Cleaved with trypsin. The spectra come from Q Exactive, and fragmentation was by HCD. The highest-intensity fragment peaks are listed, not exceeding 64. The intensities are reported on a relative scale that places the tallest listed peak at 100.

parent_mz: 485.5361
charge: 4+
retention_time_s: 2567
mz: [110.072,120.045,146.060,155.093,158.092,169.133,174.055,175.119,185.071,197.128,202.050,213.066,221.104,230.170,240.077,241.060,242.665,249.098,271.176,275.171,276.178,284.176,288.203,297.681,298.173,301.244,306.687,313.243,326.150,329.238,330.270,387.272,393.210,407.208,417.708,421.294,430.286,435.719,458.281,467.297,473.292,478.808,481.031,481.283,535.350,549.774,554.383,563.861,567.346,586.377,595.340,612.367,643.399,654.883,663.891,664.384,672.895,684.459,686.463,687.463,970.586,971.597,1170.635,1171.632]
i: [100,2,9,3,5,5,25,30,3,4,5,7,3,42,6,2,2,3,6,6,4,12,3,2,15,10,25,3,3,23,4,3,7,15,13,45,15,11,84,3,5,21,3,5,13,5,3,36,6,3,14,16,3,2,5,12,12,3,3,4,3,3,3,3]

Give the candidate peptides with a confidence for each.
(tmt)-VEHW(diox)GLDK(tmt)PVLR (confidence 0.90)

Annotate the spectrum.
110.072 (immonium H); 458.281 (b2); 421.294 (y5^2); 230.170 (intact tag); 563.861 (y8^2); 175.119 (y1); 329.238 (b1); 478.808 (y6^2); 298.173 (b3^2); 430.286 (a2); 407.208 (b4^2); 595.340 (b3); 535.350 (y7^2); 664.384 (y9-NH3^2); 672.895 (y9^2); 435.719 (b5^2); 301.244 (a1); 567.346 (a3); 271.176 (y2-NH3); 158.092 (y1-NH3); 481.283 (prec-NH3^4); 169.133 (int. PV-CO); 663.891 (y9-H2O^2); 549.774 (b7^2); 473.292 (int. DK(tmt)); 197.128 (int. PV); 586.377 (int. LDK(tmt)); 467.297 (y4-NH3); 481.031 (prec-H2O^4); 643.399 (int. GLDK(tmt)); 288.203 (y2); 387.272 (y3); 554.383 (int. K(tmt)PV); 242.665 (y4^2)

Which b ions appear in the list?
b1, b2, b3, b4, b5 and b7.

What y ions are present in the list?
y1, y2, y3, y4, y5, y6, y7, y8 and y9.

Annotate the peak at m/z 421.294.
The ion y5^2 accounts for m/z 421.294: the last 5 residues (KPVLR), charge 2+.